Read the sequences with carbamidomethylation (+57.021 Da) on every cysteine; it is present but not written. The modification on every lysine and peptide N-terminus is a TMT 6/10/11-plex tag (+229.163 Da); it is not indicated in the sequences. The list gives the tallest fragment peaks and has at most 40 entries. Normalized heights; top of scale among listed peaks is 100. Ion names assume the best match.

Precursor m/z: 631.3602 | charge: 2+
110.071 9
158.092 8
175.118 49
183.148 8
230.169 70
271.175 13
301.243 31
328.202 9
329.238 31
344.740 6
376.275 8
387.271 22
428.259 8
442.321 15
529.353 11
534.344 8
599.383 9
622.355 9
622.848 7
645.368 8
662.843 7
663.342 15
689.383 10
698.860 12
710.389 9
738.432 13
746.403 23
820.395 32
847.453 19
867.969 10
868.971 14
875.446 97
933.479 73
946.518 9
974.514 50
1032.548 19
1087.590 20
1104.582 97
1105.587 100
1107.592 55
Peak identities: y1 +R = 175.118, y3 +VI = 387.271, y7 = 820.395, y8 +L = 933.479, b1 +V = 329.238, b2 +L = 442.321, b3 +S = 529.353, b4 +C = 689.383, b5 +G = 746.403, b6 +E = 875.446, b7 +V = 974.514, b8 +I = 1087.590, y1-NH3 = 158.092, y2-NH3 = 271.175, a1 = 301.243, a6 = 847.453, a7 = 946.518, precursor-H2O++ = 622.355, precursor-NH3++ = 622.848, tag ion = 230.169
Top candidate: VLSCGEVIR
How sure: near certain, 99%
Explained intensity: 59% | Backbone bonds with an ion: 8 of 8 | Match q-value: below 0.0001 | Neutral mass: 1260.706 Da

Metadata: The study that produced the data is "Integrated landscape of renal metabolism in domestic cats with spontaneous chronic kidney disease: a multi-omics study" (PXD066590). The analysed material came from Felis catus. Sample details: material: kidney medulla. The proteins underwent trypsin digestion. The experiment used Orbitrap Fusion Lumos as its mass spectrometer.